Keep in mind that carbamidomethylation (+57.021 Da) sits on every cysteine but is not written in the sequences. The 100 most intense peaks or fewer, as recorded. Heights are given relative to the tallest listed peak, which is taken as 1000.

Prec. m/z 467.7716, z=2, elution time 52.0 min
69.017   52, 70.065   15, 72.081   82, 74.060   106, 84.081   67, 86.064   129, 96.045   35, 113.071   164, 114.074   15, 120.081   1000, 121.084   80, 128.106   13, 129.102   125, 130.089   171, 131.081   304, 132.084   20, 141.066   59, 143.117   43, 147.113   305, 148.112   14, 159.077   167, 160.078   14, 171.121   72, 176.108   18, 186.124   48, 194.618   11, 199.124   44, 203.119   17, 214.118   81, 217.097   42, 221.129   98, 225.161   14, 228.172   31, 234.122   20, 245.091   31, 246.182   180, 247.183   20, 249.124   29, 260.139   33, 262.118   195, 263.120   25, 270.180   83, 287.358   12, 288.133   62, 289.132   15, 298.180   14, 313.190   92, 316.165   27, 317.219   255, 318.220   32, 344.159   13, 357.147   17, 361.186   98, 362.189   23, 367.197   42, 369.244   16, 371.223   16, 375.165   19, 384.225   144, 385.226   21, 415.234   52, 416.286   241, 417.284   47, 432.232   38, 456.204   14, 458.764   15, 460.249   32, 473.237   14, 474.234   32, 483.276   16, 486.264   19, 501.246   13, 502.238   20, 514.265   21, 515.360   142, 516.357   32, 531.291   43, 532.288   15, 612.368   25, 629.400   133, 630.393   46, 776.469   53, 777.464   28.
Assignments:
  147.11 y1
  246.18 y2
  317.22 y3
  416.29 y4
  515.36 y5
  629.40 y6
  776.47 y7
  159.08 b2
  129.10 y1-H2O
  130.09 y1-NH3
  228.17 y2-H2O
  612.37 y6-NH3
  141.07 b2-H2O
  288.13 b3-H2O
  501.25 b5-H2O
  131.08 a2
  458.76 precursor-H2O++
  186.12 internal NV-CO
  214.12 internal NV
  221.13 internal TF-CO
  249.12 internal TF
  262.12 internal FN
  270.18 internal VVA
  313.19 internal NVV
  361.19 internal FNV
  384.23 internal NVVA
  72.08 immonium V
  74.06 immonium T
  84.08 immonium K-NH3
  120.08 immonium F
  121.08 immonium F M+1
  132.08 a2 M+1
  160.08 b2 M+1
  247.18 y2 M+1
  263.12 internal FN M+1
  318.22 y3 M+1
  362.19 internal FNV M+1
  385.23 internal NVVA M+1
Match: GTFNVVAVK [0.99]
Modifications: none | Elemental formula: C43H71N11O12 | Mass error: +0.3 ppm | Matched intensity: 76% | Backbone bonds with an ion: 7 of 8 | From protein: Chaperonin GroEL (groEL, P0A335) | Position in protein: 267-275 | Observed mass: 933.529 Da | Order taken from the database: G1-T2

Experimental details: Material from Streptococcus pneumoniae TIGR4 was analysed. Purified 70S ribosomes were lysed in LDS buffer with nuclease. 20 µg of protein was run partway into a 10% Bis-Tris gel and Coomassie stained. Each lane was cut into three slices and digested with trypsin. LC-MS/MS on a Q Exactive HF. Recorded for this sample: strain: TIGR4; material: purified 70S ribosome; extract: in-gel trypsin digest, three gel slices. Protease used: trypsin. Run on Q Exactive HF.